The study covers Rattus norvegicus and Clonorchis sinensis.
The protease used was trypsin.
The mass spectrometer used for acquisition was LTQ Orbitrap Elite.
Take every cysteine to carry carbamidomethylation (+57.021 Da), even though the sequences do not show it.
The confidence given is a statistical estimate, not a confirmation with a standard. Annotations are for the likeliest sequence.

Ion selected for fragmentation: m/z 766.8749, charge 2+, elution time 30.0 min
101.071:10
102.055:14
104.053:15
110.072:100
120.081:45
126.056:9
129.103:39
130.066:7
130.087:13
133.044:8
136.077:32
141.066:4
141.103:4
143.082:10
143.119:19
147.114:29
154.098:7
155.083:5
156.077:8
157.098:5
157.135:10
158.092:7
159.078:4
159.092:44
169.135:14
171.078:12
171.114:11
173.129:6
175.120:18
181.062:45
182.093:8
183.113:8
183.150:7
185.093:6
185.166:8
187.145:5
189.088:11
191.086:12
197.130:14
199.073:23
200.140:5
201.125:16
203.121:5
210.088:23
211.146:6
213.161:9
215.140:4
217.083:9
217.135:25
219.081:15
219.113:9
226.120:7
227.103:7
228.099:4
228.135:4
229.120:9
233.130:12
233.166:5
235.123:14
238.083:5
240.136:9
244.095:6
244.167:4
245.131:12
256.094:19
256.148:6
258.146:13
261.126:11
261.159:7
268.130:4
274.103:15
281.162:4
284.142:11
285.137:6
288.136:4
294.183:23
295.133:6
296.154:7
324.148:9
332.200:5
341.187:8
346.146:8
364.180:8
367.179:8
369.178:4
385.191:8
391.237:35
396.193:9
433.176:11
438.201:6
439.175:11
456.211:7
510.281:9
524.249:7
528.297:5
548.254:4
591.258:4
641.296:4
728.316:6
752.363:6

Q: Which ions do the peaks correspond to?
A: 147.114 [y1 +K] | 294.183 [y2 +F] | 391.237 [y3 +P] | 528.297 [y4 +H] | 217.083 [b2 +ES] | 274.103 [b3 +G] | 129.103 [y1-18] | 130.087 [y1-17] | 510.281 [y4-18] | 199.073 [b2-18] | 256.094 [b3-18] | 369.178 [b4-18] | 456.211 [b5-18] | 102.055 [a1] | 189.088 [a2] | 240.136 [internal SGL-18] | 258.146 [internal SGL] | 346.146 [internal MVD] | 433.176 [internal SMVD] | 439.175 [internal DWH] | 104.053 [immonium M] | 110.072 [immonium H] | 120.081 [immonium F] | 159.092 [immonium W]

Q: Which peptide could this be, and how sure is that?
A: {"ESGLSMVDWHPFK": "99%"}

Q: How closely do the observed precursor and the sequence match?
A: theoretical_mz=766.8638; error=+14.5 ppm.